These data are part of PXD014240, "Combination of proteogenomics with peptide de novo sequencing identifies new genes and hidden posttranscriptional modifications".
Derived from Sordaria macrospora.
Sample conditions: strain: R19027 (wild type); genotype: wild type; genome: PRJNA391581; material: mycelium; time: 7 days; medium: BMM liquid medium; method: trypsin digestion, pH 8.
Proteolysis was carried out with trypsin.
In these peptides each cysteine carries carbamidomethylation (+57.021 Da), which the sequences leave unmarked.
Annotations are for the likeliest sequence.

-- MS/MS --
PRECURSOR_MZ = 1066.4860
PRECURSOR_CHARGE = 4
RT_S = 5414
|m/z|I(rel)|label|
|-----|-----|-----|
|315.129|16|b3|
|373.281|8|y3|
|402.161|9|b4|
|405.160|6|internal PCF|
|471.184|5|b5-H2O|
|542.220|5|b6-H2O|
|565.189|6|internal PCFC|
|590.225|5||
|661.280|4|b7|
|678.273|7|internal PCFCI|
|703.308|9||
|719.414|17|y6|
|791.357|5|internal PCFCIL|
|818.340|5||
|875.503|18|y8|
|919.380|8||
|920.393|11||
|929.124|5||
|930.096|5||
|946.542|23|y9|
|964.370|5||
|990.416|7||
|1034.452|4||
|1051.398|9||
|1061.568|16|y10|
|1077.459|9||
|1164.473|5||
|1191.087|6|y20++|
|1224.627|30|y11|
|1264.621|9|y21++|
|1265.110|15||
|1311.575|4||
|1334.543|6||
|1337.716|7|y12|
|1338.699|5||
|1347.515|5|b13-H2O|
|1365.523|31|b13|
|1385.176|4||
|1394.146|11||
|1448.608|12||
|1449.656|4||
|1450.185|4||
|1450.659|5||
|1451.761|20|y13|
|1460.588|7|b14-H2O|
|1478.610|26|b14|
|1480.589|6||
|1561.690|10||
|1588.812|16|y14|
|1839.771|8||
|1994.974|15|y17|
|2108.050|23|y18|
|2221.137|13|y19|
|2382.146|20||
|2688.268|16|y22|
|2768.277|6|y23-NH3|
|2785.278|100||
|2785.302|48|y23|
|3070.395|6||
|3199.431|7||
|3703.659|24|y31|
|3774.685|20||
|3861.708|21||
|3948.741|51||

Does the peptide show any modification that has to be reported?
No reportable modification.

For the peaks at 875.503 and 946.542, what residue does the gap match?
The residue mass of alanine (A) is 71.037, which matches the gap of 71.039.

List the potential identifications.
1) DAQSSATDCKEGDLPCFCILENYHNIYDAGVSCVLLK	0.99

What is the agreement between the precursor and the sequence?
Expected m/z 1066.4839; deviation +2.0 ppm.

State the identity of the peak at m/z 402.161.
m/z 402.161 is b4: the first 4 residues (DAQS), charge 1+.

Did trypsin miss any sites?
Yes; the enzyme missed 1, after K10.